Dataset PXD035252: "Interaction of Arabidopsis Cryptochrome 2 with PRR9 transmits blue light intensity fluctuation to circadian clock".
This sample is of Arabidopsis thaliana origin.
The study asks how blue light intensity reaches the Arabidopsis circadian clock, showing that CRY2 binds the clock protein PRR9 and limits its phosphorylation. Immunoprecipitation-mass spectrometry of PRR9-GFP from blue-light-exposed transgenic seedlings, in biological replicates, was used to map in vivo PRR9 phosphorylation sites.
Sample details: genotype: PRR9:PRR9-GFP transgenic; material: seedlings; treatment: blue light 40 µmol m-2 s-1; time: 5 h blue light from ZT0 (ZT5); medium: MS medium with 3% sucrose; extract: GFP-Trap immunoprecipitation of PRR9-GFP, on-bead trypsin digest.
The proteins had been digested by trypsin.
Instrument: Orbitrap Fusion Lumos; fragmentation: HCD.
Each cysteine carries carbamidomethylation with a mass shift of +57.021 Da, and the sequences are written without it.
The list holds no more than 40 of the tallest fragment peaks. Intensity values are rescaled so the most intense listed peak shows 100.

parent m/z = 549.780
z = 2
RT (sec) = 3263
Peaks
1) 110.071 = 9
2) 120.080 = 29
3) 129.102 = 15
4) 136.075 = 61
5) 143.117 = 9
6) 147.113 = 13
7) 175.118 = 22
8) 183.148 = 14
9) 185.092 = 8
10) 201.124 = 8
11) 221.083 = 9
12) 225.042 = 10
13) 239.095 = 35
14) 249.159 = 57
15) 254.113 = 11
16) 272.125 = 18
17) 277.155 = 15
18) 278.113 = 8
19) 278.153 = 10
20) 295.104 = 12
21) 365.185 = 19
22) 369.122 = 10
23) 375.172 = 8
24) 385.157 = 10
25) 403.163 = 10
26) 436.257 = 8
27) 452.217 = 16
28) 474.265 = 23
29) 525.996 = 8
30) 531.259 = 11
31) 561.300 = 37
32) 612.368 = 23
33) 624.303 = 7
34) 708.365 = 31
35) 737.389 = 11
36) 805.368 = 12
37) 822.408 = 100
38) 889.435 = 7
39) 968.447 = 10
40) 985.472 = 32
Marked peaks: y1 +R at 175.118 | y4 +PTT at 474.265 | y5 +S at 561.300 | y6 +F at 708.365 | y7 +N at 822.408 | y8 +Y at 985.472 | b2 +IY at 277.155 | y8-NH3 at 968.447 | a2 at 249.159 | int. SP at 185.092 | int. YN at 278.113 | imm. F at 120.080 | imm. Y at 136.075
Proposed peptide: IYNFSPTTR
Chance of being right: 99%
Modifications: none
Explained intensity: 56%
Bond coverage: 6 of 8
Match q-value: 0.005
Taxon: Arabidopsis thaliana